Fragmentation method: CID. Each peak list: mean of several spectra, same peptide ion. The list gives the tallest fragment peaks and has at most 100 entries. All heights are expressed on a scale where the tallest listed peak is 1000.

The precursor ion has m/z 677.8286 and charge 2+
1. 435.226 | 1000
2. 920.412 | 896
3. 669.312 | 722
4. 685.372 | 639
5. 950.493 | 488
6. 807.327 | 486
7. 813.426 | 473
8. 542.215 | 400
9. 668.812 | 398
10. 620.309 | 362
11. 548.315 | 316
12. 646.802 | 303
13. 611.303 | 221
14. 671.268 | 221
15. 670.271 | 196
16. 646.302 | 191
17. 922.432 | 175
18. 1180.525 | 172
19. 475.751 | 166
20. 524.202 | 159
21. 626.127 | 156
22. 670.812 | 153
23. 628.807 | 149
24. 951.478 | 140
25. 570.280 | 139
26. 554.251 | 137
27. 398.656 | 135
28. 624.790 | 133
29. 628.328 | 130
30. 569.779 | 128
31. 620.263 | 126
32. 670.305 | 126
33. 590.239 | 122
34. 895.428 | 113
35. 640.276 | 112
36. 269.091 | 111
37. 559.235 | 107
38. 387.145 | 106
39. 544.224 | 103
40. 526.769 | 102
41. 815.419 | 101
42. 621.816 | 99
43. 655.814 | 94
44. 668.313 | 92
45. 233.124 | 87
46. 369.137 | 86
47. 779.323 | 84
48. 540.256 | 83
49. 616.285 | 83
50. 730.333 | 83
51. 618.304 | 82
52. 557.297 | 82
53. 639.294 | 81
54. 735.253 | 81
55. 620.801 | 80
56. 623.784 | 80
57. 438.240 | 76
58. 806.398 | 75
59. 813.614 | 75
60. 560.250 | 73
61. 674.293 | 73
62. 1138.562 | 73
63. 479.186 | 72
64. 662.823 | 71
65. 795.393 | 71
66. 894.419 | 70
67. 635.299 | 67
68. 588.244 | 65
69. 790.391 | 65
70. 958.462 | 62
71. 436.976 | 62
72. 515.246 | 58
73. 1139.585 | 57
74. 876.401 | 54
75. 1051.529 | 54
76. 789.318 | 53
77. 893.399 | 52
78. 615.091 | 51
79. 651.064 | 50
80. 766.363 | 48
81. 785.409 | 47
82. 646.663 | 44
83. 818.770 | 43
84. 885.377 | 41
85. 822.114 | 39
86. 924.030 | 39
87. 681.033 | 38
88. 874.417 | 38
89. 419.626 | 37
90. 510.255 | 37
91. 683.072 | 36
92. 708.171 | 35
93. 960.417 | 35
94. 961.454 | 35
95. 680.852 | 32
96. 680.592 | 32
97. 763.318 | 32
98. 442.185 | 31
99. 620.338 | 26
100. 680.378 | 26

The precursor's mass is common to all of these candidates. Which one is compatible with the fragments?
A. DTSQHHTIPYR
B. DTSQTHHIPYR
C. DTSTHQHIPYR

DTSTHQHIPYR (C). A count of matched b and y ions gives 9 for A, 11 for B and 15 for C.

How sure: almost certain, 99%
Fragment assignments:
435.23,y3
920.41,b8
669.31,p-NH3^2
685.37,y5
950.49,y7
807.33,b7
813.43,y6
542.22,b5
668.81,p-H2O^2
620.31,y10^2
548.32,y4
611.30,y10-H2O^2
670.27,b6
1180.53,b10
475.75,y7^2
524.20,b5-H2O
570.28,y9^2 M+1
569.78,y9^2
387.15,b4-H2O
779.32,a7
620.80,y10^2 M+1
1138.56,y9
1139.59,y9 M+1
1051.53,y8
789.32,b7-H2O